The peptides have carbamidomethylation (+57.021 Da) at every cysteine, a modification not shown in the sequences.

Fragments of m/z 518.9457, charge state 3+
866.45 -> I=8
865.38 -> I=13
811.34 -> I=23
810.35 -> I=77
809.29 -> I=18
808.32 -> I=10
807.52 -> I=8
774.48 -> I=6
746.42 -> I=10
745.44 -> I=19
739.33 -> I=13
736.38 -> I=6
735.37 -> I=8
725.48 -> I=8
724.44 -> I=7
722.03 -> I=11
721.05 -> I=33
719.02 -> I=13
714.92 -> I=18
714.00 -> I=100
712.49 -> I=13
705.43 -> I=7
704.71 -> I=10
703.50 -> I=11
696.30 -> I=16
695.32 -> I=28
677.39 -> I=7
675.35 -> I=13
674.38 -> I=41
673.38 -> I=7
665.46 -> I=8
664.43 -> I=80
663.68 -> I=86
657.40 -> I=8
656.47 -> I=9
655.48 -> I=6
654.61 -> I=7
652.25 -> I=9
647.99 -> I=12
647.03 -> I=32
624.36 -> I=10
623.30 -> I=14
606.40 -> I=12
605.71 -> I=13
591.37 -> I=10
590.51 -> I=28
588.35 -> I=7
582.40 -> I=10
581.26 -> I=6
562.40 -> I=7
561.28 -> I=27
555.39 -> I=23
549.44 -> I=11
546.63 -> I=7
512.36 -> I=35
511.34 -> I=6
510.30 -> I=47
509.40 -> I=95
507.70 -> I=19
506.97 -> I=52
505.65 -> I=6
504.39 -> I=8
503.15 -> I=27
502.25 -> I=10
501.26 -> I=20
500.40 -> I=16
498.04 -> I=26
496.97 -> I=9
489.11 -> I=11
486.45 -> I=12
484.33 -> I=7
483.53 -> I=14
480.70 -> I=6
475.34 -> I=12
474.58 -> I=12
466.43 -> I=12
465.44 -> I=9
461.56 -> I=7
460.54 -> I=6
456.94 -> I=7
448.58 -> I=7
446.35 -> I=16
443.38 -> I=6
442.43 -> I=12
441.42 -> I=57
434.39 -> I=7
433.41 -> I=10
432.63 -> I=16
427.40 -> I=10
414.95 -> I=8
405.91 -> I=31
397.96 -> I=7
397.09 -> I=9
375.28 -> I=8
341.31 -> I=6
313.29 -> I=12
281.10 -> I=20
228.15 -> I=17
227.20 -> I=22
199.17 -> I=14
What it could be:
1. KTDISQHALDALSR 0.99
Calculated monoisotopic mass: 1553.8162 Da
Bond coverage: 9 of 13
Protein match: NADPH:adrenodoxin oxidoreductase, mitochondrial (CGI_10019176, K1QKS3)
Position in protein: 179-192
Taxon: Magallana gigas
Precursor neutral mass: 1553.815 Da
Order taken from the database: D3-I4, S5-Q6, L12-R14
Fragment assignments: 375.28 y(3) | 446.35 y(4) | 561.28 y(5) | 674.38 y(6) | 745.44 y(7) | 549.44 y(10)(2+) | 663.68 y(12)(2+) | 714.00 y(13)(2+) | 673.38 b(6) | 810.35 b(7) | 405.91 b(7)(2+) | 441.42 b(8)(2+) | 498.04 b(9)(2+) | 555.39 b(10)(2+) | 562.40 y(5) M+1 | 675.35 y(6) M+1 | 746.42 y(7) M+1 | 811.34 b(7) M+1

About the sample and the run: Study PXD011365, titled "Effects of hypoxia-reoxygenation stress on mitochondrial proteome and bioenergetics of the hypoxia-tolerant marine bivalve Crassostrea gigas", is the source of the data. Organism(s): Magallana gigas. The sample: material: gill mitochondria; extract: phosphoprotein-enriched mitochondrial proteins. Proteins were proteolysed with trypsin. Note that fragmentation was by CID. The fragment scans are low resolution (about ±0.5 m/z).